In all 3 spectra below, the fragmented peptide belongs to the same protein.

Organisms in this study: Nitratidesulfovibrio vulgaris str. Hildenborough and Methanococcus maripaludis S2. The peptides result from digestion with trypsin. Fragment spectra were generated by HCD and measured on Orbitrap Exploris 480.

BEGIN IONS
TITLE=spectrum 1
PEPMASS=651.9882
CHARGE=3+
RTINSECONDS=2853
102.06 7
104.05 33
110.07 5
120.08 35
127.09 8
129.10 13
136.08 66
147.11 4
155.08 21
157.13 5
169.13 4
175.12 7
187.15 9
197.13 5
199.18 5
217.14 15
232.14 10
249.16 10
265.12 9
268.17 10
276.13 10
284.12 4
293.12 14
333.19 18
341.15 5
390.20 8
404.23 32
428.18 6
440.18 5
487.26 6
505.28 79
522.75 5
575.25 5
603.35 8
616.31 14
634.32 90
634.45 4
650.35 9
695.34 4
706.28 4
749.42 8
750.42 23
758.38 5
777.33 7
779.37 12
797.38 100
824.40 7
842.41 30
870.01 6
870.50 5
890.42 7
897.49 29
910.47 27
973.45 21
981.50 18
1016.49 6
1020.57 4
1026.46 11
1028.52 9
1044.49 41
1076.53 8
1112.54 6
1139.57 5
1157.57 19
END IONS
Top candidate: GPLPDAGSFMALYETATGR
P(correct): 99%
Peak annotations: y1 = 175.12; y2 = 232.14; y3 = 333.19; y4 = 404.23; y5 = 505.28; y6 = 634.32; y7 = 797.38; y8 = 910.47; y9 = 981.50; y10 = 1112.54; b2 = 155.08; b3 = 268.17; b8 = 695.34; b9 = 842.41; b10 = 973.45; b11 = 1044.49; b12 = 1157.57; y5-H2O = 487.26; y6-H2O = 616.31; y7-H2O = 779.37; b9-H2O = 824.40; b12-H2O = 1139.57; a2 = 127.09; a11 = 1016.49; int(YE-CO) = 265.12; int(PDA) = 284.12; int(YE) = 293.12; int(PDAG) = 341.15; int(PDAGS) = 428.18; int(PDAGSF) = 575.25; imm(E) = 102.06; imm(M) = 104.05; imm(F) = 120.08; imm(Y) = 136.08

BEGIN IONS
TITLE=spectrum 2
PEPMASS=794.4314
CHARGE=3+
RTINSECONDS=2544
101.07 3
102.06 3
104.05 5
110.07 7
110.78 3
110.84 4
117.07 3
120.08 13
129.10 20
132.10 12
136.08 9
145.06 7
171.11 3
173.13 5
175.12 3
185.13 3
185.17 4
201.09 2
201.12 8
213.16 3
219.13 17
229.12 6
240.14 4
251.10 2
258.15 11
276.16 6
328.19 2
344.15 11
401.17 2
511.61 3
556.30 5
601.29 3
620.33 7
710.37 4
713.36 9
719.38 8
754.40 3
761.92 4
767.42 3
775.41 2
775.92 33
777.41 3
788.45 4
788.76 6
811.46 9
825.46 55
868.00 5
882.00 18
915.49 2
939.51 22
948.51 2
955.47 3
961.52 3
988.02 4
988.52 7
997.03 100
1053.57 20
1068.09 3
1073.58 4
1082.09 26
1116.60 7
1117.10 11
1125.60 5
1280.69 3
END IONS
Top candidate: REQLADLERQPTLVLDDLGSL
P(correct): 99%
Peak annotations: y1 = 132.10; y2 = 219.13; y3 = 276.16; b6 = 713.36; b9^2+ = 556.30; b10^2+ = 620.33; b12^2+ = 719.38; b13^2+ = 775.92; b14^2+ = 825.46; b15^2+ = 882.00; b16^2+ = 939.51; b17^2+ = 997.03; b18^2+ = 1053.57; b19^2+ = 1082.09; b20^2+ = 1125.60; y2-H2O = 201.12; y3-H2O = 258.15; y6-H2O = 601.29; b12-H2O^2+ = 710.37; b17-H2O^2+ = 988.02; b17-NH3^2+ = 988.52; b20-H2O^2+ = 1116.60; b20-NH3^2+ = 1117.10; prec-NH3^3+ = 788.76; int(GS-CO) = 117.07; int(GS) = 145.06; int(LG) = 171.11; int(LA) = 185.13; int(LV-CO) = 185.17; int(LV) = 213.16; int(DL) = 229.12; int(VLD) = 328.19; int(LDD) = 344.15; int(DDLG) = 401.17; imm(Q) = 101.07; imm(E) = 102.06

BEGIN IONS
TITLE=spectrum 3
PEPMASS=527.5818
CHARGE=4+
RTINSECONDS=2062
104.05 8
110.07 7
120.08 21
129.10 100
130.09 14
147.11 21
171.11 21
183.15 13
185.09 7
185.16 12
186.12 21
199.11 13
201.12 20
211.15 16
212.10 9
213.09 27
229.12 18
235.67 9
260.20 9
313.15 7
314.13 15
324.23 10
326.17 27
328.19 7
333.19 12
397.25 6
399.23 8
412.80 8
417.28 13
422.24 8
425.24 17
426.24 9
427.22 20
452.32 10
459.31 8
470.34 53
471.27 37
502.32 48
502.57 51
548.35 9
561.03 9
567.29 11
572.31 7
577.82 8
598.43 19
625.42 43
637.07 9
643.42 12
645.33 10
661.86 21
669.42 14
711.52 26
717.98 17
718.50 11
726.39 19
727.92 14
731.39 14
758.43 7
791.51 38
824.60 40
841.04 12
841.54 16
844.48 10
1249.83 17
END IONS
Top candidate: TPDLVFGKPNTILLKPLLK
P(correct): 99%
Peak annotations: y1 = 147.11; y2 = 260.20; y4 = 470.34; y4^2+ = 235.67; y5 = 598.43; y6 = 711.52; y7 = 824.60; y7^2+ = 412.80; y11 = 1249.83; y11^2+ = 625.42; y11^3+ = 417.28; y13^2+ = 717.98; y14^2+ = 791.51; y15^2+ = 841.04; y15^3+ = 561.03; y17^3+ = 637.07; y18^3+ = 669.42; y18^4+ = 502.32; b2 = 199.11; b3 = 314.13; b4 = 427.22; y1-H2O = 129.10; y1-NH3 = 130.09; y4-H2O = 452.32; a2 = 171.11; a4 = 399.23; int(PNT) = 313.15; int(PLL) = 324.23; int(PDL) = 326.17; int(DLV) = 328.19; int(FGK) = 333.19; int(PDLV) = 425.24; int(PNTI) = 426.24; int(PDLVF) = 572.31; imm(F) = 120.08; y18^4+ isotope = 502.57; y15^2+ isotope = 841.54

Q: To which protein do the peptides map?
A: HAD-superfamily hydrolase, subfamily IIA (DVU_1941, Q72AQ1, Nitratidesulfovibrio vulgaris).

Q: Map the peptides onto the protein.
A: GPLPDAGSFMALYETATGR (160-178), TPDLVFGKPNTILLKPLLK (179-197), REQLADLERQPTLVLDDLGSL (235-255).

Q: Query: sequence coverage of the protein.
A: The sequence coverage is 59 of 255 residues, equal to 23%.